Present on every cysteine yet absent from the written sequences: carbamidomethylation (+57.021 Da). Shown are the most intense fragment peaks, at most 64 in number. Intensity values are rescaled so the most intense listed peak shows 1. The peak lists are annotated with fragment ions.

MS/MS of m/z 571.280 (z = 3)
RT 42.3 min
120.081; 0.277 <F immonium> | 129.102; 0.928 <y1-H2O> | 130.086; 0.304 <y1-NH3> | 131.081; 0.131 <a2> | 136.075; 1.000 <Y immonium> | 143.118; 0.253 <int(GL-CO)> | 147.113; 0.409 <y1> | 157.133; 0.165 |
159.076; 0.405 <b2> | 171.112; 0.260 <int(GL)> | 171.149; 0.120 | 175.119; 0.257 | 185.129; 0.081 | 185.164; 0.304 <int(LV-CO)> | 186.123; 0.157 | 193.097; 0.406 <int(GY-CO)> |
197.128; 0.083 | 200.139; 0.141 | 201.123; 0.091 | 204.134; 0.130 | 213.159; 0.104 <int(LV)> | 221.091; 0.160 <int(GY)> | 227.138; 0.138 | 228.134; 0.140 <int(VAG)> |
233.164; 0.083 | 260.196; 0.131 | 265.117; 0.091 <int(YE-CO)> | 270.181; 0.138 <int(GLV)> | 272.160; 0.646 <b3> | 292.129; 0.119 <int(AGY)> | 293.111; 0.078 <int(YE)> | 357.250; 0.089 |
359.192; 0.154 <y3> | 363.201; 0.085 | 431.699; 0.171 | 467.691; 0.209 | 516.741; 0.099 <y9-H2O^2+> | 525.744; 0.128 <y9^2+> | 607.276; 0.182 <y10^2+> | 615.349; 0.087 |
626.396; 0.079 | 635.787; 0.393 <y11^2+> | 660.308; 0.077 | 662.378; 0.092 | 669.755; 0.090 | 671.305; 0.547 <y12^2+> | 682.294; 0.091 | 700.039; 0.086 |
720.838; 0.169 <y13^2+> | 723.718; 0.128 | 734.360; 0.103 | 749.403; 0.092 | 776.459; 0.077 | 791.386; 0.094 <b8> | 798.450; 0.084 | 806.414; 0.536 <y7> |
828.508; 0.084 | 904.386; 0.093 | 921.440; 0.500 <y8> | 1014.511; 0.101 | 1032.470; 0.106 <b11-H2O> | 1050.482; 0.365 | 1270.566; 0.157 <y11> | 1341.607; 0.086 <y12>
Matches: {"TGLVAGYEDGSFRPDK": "secure, 99%"}
PTMs: none
Intensity explained: 71%
Neutral mass: 1710.818 Da
Order not fixed by the main ion series: T1-G2, G10-R13, P14-D15

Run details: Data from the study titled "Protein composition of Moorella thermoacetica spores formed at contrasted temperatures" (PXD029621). The origin of the sample is Moorella thermoacetica ATCC 39073. Sample details: strain: ATCC 39073; material: spores; treatment: sporulation at 55 °C; medium: meat liver agar; extract: total spore protein extract. The sample was digested using trypsin. The measurements used Exactive Plus as the mass spectrometer and HCD for fragmentation.